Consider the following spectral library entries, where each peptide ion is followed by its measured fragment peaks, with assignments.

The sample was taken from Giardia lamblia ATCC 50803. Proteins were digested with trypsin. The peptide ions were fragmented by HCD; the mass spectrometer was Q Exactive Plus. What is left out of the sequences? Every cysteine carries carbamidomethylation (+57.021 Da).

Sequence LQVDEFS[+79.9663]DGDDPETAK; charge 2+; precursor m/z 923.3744
• 129.1027 [9] (y1-H2O+)
• 130.0859 [5] (y1-NH3+)
• 131.1179 [25]
• 136.0758 [10]
• 147.0767 [2]
• 147.1124 [8] (y1+)
• 175.1191 [18]
• 197.1281 [3]
• 200.1382 [3] (y2-H2O+)
• 208.0961 [2]
• 215.1020 [5] (int(VD))
• 218.1498 [8] (y2+)
• 225.1232 [21] (b2-NH3+)
• 226.1195 [3]
• 227.1022 [3] (int(PE))
• 228.1338 [8] (int(QV))
• 230.1136 [9]
• 239.1131 [2]
• 242.1497 [100] (b2+)
• 243.1078 [3]
• 244.0926 [5]
• 244.1290 [6]
• 245.0760 [8] (int(DE))
• 261.1192 [5]
• 319.1977 [16] (y3+)
• 326.1359 [2] (int(VDE-H2O))
• 341.2186 [12] (b3+)
• 344.1450 [9] (int(VDE))
• 355.1612 [3]
• 362.1660 [2]
• 392.1443 [3] (int(DEF))
• 456.2454 [5] (b4+)
• 482.1979 [11]
• 501.2707 [10]
• 527.2827 [7] (y5-H2O+)
• 545.2930 [82] (y5+)
• 585.2894 [6] (b5+)
• 660.3179 [14] (y6+)
• 753.8151 [5] (y14-H3PO4++)
• 774.3682 [8]
• 775.3535 [3] (y7+)
• 789.3934 [16]
• 790.3864 [6]
• 809.3390 [7]
• 832.3659 [18] (y8+)
• 856.8649 [3]
• 874.3988 [6]
• 914.9271 [3]
• 915.4278 [6]
• 947.3928 [8] (y9+)
• 1002.5610 [4]
• 1016.4109 [16] (y10-H3PO4+)
• 1114.3950 [7] (y10+)
• 1163.4852 [27] (y11-H3PO4+)
• 1165.4781 [3]
• 1256.6150 [3]
• 1292.5427 [12]
• 1407.5581 [26] (y13-H3PO4+)
• 1483.7490 [3]
• 1505.5428 [7] (y13+)
• 1506.6135 [25] (y14-H3PO4+)
• 1604.6000 [3] (y14+)
• 1605.6049 [5] (y14+ iso1)
• 1672.7633 [6]
Confidence in the match: 0.99